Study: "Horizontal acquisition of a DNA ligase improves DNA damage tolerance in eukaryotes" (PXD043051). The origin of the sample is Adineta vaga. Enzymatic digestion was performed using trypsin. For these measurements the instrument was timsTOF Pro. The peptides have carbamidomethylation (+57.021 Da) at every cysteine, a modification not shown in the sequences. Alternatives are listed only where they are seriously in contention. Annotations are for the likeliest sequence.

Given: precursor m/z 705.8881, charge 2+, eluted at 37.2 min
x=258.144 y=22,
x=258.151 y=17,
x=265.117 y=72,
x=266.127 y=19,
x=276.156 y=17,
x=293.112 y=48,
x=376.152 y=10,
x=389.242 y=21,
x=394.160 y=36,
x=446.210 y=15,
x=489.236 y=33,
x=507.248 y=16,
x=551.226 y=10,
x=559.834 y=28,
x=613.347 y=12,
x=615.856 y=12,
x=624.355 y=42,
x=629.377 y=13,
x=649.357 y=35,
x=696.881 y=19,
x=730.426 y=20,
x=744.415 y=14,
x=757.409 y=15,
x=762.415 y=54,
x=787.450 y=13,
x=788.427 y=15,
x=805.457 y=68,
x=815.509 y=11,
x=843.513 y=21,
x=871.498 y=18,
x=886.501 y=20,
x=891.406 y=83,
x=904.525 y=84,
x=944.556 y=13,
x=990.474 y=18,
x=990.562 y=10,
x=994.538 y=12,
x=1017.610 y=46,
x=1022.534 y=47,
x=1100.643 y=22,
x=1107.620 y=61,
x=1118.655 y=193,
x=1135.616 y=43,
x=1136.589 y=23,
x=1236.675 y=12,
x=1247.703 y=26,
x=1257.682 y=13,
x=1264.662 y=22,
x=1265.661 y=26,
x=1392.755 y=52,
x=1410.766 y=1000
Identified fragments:
276.156	y2 +EK
389.242	y3 +I
649.357	y5 +PY
805.457	y6 +R
904.525	y7 +V
1017.610	y8 +I
1118.655	y9 +T
559.834	y9²⁺
1247.703	y10 +E
624.355	y10²⁺
293.112	b2 +YE
394.160	b3 +T
507.248	b4 +I
762.415	b6 +VR
1022.534	b8 +PY
1135.616	b9 +I
1264.662	b10 +E
258.144	y2-H2O
787.450	y6-H2O
788.427	y6-NH3
1100.643	y9-H2O
376.152	b3-H2O
489.236	b4-H2O
265.117	a2
994.538	a8
1107.620	a9
696.881	precursor-H2O²⁺
1410.766	precursor
1265.661	b10 13C
ID: YETIVRPYIEK
How sure: 0.99
Alternatives: none
Formula: C66H103N15O19 | Error: +4.4 ppm | Explained intensity: 83% | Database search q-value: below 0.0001